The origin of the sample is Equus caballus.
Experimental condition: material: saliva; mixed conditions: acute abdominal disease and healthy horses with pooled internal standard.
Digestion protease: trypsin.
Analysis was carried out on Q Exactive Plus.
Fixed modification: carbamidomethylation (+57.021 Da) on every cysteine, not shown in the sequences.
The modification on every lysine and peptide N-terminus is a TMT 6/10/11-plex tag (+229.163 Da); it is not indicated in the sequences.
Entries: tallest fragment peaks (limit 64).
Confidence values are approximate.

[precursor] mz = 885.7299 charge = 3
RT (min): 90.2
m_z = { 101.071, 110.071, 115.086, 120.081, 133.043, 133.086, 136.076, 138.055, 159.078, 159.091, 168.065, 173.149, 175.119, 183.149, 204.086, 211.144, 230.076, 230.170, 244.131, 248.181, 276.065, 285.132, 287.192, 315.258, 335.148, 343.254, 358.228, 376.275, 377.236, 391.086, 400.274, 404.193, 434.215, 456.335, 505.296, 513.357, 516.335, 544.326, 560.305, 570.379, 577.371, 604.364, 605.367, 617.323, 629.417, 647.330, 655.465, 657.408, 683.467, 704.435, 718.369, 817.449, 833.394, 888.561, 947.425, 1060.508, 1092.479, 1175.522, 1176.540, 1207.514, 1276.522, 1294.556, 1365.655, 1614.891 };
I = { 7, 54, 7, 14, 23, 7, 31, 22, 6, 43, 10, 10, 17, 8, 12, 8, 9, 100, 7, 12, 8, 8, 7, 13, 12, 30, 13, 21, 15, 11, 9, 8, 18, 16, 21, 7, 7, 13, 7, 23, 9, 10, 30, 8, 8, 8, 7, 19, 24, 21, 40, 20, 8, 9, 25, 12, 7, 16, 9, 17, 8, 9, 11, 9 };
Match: GSWGTVCDDSWDINDANVVCR (0.99)
Mods: only the fixed ones
Chemical formula: C108[13C]4H168N31[15N]O39S2
Precursor mass error: -0.5 ppm
Bonds covered: 15 of 20
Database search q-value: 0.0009
Observed mass: 2654.168 Da
Order not shown by the fragments: S2-W3, C7-D8, W11-D12, D15-A16, N17-V18
Interpreted peaks:
ion	m/z
Imm-C(cam)	133.043
Imm-W	159.091
y1	175.119
whole tag	230.170
b1	287.192
y2	335.148
y3	434.215
b3	560.305
b4	617.323
y5	647.330
b5	718.369
b6	817.449
y7	833.394
y8	947.425
y9	1060.508
b8	1092.479
b9	1207.514
b10-H2O	1276.522
b10	1294.556